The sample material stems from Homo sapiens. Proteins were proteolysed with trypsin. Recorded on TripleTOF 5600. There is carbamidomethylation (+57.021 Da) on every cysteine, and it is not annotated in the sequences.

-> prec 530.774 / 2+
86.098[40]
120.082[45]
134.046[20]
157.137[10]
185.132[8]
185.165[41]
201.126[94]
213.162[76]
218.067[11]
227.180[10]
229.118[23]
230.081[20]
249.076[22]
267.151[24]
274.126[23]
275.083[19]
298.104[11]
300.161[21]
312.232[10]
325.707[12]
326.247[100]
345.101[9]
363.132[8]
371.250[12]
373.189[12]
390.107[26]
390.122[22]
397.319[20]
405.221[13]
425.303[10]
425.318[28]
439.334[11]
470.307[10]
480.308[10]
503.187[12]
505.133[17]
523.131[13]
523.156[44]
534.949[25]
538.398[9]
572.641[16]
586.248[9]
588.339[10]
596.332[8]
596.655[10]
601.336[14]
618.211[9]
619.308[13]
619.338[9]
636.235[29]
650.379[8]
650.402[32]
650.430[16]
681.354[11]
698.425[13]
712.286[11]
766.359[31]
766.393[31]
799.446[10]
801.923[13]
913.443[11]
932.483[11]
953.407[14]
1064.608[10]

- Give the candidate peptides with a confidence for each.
  VLLVLCGGDD (very strong)

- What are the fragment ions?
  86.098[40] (imm(L/I))
120.082[45] (none)
134.046[20] (y1)
157.137[10] (none)
185.132[8] (none)
185.165[41] (a2)
201.126[94] (none)
213.162[76] (b2)
218.067[11] (none)
227.180[10] (none)
229.118[23] (none)
230.081[20] (internal GGD)
249.076[22] (y2)
267.151[24] (none)
274.126[23] (none)
275.083[19] (internal CGG)
298.104[11] (none)
300.161[21] (none)
312.232[10] (none)
325.707[12] (none)
326.247[100] (b3)
345.101[9] (none)
363.132[8] (none)
371.250[12] (none)
373.189[12] (none)
390.107[26] (none)
390.122[22] (none)
397.319[20] (a4)
405.221[13] (none)
425.303[10] (none)
425.318[28] (b4)
439.334[11] (internal LLVL)
470.307[10] (none)
480.308[10] (none)
503.187[12] (none)
505.133[17] (y5-H2O)
523.131[13] (none)
523.156[44] (y5)
534.949[25] (none)
538.398[9] (b5)
572.641[16] (none)
586.248[9] (none)
588.339[10] (none)
596.332[8] (none)
596.655[10] (none)
601.336[14] (none)
618.211[9] (none)
619.308[13] (none)
619.338[9] (none)
636.235[29] (y6)
650.379[8] (none)
650.402[32] (none)
650.430[16] (none)
681.354[11] (none)
698.425[13] (b6)
712.286[11] (none)
766.359[31] (none)
766.393[31] (none)
799.446[10] (none)
801.923[13] (none)
913.443[11] (none)
932.483[11] (none)
953.407[14] (none)
1064.608[10] (none)

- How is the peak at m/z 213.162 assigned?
  The ion at m/z 213.162 is b2, corresponding to the first 2 residues (VL), charge 1+.

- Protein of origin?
  Annexin A4 (ANXA4, P09525), residues 310 to 319.